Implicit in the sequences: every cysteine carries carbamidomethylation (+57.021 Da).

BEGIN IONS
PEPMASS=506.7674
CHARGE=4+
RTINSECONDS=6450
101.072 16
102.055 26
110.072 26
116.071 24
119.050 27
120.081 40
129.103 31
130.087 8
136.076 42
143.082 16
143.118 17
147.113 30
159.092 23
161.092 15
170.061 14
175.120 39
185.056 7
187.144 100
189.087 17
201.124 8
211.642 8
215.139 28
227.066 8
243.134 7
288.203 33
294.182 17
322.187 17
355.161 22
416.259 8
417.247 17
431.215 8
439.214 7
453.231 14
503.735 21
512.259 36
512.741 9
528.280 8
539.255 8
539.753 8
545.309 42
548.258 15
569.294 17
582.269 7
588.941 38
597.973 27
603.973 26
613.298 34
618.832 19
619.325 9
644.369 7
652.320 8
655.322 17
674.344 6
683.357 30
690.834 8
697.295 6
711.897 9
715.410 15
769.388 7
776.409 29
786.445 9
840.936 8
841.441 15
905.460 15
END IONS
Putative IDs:
1. TLEEETRIHEAAVQELR (almost certain, 99%)
Modified residues: none
Elemental formula: C85H142N26O31
Monoisotopic mass: 2023.0334 Da
Precursor mass error: +3.5 ppm
Share of listed intensity explained: 41%
Cleavages seen: 11 of 16
Protein: Myosin-14 (MYH14, Q7Z406)
Observed mass: 2023.040 Da
Order not fixed by the main ion series: T1-L2, T6-E10
Peak annotations: 101.072 (Q immonium), 102.055 (E immonium), 110.072 (H immonium), 175.120 (y1), 187.144 (a2), 215.139 (b2), 288.203 (y2), 417.247 (y3), 453.231 (y15++++), 528.280 (y4-NH3), 545.309 (y4), 603.973 (y15+++), 644.369 (y5), 655.322 (b11++), 690.834 (b12++), 711.897 (y12++), 715.410 (y6), 776.409 (y13++), 786.445 (y7), 840.936 (y14++), 841.441 (y14++ M+1), 905.460 (y15++)

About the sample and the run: Source organism: Homo sapiens. Sample conditions: material: colorectal tissue, microdissected cells (FFPE); clinical group: adenoma. Enzyme used for proteolysis: trypsin. The fragments were produced by HCD.